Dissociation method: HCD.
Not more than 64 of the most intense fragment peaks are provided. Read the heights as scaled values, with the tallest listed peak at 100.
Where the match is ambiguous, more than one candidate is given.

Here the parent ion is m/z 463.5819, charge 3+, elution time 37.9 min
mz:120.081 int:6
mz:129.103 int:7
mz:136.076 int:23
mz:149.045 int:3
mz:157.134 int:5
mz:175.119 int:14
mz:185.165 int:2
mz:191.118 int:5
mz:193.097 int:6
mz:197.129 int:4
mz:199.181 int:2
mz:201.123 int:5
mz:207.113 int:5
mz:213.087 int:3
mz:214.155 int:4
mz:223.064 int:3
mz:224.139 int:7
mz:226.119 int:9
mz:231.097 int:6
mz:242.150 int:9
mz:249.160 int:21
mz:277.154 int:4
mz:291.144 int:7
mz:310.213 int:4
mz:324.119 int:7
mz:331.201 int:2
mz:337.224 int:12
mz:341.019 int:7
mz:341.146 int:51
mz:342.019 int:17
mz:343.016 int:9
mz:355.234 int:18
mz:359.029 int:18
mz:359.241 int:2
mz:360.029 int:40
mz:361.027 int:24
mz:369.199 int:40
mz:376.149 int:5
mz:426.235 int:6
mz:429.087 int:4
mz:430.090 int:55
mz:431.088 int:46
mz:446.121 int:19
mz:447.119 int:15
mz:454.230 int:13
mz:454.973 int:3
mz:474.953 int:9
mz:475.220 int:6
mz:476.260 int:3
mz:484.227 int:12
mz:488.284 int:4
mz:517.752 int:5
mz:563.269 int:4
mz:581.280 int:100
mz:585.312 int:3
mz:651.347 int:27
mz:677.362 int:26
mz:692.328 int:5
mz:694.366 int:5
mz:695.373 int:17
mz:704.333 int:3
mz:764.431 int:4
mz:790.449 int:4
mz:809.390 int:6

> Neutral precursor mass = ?
A neutral mass of 1387.724 Da follows from (m/z − 1.00728) × 3.

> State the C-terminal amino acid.
It is arginine (R).

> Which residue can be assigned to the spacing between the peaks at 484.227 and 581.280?
The distance between the peaks is 97.053, which fits the residue mass of proline (P), 97.053.

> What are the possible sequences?
QLIPQDIPDGHR (confidence 99%)

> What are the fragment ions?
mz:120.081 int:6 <unassigned>
mz:129.103 int:7 <unassigned>
mz:136.076 int:23 <unassigned>
mz:149.045 int:3 <unassigned>
mz:157.134 int:5 <unassigned>
mz:175.119 int:14 <y1>
mz:185.165 int:2 <unassigned>
mz:191.118 int:5 <unassigned>
mz:193.097 int:6 <unassigned>
mz:197.129 int:4 <unassigned>
mz:199.181 int:2 <unassigned>
mz:201.123 int:5 <unassigned>
mz:207.113 int:5 <unassigned>
mz:213.087 int:3 <unassigned>
mz:214.155 int:4 <a2>
mz:223.064 int:3 <unassigned>
mz:224.139 int:7 <b2-H2O>
mz:226.119 int:9 <unassigned>
mz:231.097 int:6 <unassigned>
mz:242.150 int:9 <b2>
mz:249.160 int:21 <unassigned>
mz:277.154 int:4 <unassigned>
mz:291.144 int:7 <y5²⁺>
mz:310.213 int:4 <unassigned>
mz:324.119 int:7 <unassigned>
mz:331.201 int:2 <unassigned>
mz:337.224 int:12 <b3-H2O>
mz:341.019 int:7 <unassigned>
mz:341.146 int:51 <int PQD>
mz:342.019 int:17 <unassigned>
mz:343.016 int:9 <unassigned>
mz:355.234 int:18 <b3>
mz:359.029 int:18 <unassigned>
mz:359.241 int:2 <unassigned>
mz:360.029 int:40 <unassigned>
mz:361.027 int:24 <unassigned>
mz:369.199 int:40 <y3>
mz:376.149 int:5 <unassigned>
mz:426.235 int:6 <unassigned>
mz:429.087 int:4 <unassigned>
mz:430.090 int:55 <unassigned>
mz:431.088 int:46 <unassigned>
mz:446.121 int:19 <unassigned>
mz:447.119 int:15 <unassigned>
mz:454.230 int:13 <int IPQD>
mz:454.973 int:3 <unassigned>
mz:474.953 int:9 <unassigned>
mz:475.220 int:6 <unassigned>
mz:476.260 int:3 <unassigned>
mz:484.227 int:12 <y4>
mz:488.284 int:4 <unassigned>
mz:517.752 int:5 <y9²⁺>
mz:563.269 int:4 <y5-H2O>
mz:581.280 int:100 <y5>
mz:585.312 int:3 <unassigned>
mz:651.347 int:27 <unassigned>
mz:677.362 int:26 <b6-H2O>
mz:692.328 int:5 <unassigned>
mz:694.366 int:5 <y6>
mz:695.373 int:17 <b6>
mz:704.333 int:3 <unassigned>
mz:764.431 int:4 <unassigned>
mz:790.449 int:4 <b7-H2O>
mz:809.390 int:6 <y7>

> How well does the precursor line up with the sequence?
+2.2 ppm, based on a calculated m/z of 463.5809.